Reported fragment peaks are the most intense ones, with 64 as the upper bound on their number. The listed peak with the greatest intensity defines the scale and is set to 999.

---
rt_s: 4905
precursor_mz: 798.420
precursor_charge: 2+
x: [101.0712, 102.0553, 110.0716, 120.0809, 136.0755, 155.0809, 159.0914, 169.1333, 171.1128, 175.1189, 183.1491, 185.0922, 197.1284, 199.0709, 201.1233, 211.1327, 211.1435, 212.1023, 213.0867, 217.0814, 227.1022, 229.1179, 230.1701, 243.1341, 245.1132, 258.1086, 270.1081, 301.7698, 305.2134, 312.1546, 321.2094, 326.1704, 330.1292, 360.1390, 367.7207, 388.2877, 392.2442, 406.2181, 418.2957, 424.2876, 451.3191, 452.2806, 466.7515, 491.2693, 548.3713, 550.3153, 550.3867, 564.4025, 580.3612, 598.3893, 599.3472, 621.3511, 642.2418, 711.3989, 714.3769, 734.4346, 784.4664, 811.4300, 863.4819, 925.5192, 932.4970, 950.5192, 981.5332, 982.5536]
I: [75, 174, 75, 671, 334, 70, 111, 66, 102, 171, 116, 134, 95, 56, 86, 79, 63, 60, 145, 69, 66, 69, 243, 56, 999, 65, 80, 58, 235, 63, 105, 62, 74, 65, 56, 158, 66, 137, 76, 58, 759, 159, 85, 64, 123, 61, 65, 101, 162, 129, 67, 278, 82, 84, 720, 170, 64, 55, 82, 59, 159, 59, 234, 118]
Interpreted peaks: 102.0553 (E immonium) | 120.0809 (F immonium) | 227.1022 (y2-H2O) | 245.1132 (y2) | 258.1086 (int AAD) | 305.2134 (intact tag) | 326.1704 (int DPL) | 360.1390 (y3) | 424.2876 (a1) | 452.2806 (b1) | 599.3472 (b2) | 714.3769 (b3) | 811.4300 (b4) | 981.5332 (b6)
Likeliest peptide: [TMTpro]-FFDPLGLAADPE
Confidence: 99%
Mods: a TMTpro tag on the N-terminus
Elemental formula: C69[13C]7H111N13[15N]2O22
Calculated mass: 1594.8204 Da
Share of listed intensity explained: 38%
Precursor neutral mass: 1594.825 Da
Cleavage: one end was not made by the enzyme
Stretches of unproven order: L5-G6, L7-A9, P11-E12

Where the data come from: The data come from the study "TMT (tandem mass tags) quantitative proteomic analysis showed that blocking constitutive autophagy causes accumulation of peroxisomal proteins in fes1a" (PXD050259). Species: Arabidopsis thaliana. Sample details: material: seedlings; medium: MS solid medium. The proteins were cleaved with trypsin. Note that the data were acquired on Q Exactive HF with HCD fragmentation.